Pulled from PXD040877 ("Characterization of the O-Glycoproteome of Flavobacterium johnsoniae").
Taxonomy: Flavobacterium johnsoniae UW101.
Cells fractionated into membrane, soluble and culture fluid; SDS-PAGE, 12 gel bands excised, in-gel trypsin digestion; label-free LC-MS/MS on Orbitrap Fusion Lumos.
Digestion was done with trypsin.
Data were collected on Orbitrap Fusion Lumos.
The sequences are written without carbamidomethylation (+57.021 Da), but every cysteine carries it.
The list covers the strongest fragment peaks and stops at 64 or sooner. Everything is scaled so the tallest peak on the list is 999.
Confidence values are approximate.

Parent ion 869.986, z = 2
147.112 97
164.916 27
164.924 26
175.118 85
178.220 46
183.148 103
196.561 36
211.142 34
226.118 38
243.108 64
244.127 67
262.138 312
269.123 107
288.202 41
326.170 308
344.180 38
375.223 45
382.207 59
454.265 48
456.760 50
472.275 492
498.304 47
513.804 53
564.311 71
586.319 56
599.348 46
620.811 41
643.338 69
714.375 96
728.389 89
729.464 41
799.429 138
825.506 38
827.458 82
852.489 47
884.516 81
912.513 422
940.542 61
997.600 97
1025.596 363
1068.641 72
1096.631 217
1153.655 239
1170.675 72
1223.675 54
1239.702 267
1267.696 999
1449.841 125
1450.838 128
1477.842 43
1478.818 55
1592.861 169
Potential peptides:
#1 VIERTEAIIAGNPLDK, probability 99%
PTMs: none
Chemical formula: C76H131N21O25
Organism: Flavobacterium johnsoniae
Measured neutral mass: 1737.957 Da
Peaks accounted for: 1267.696 = b12, 472.275 = y4, 912.513 = b8, 1025.596 = b9, 262.138 = y2, 326.170 = int PLD, 1239.702 = a12, 1153.655 = b11, 1096.631 = b10, 1592.861 = b15, 799.429 = b7, 1450.838 = a14 iso1, 1449.841 = a14, 269.123 = int GNP, 183.148 = int PL-CO, 147.112 = y1, 997.600 = a9, 714.375 = y7, 728.389 = b6, 827.458 = y8, 884.516 = a8, 1068.641 = a10, 643.338 = y6, 244.127 = y2-H2O, 243.108 = int AGN, 940.542 = y9, 382.207 = int GNPL, 586.319 = y5, 456.760 = b8^2, 454.265 = y4-H2O, 498.304 = b4, 599.348 = b5, 375.223 = y3, 1477.842 = b14, 211.142 = int PL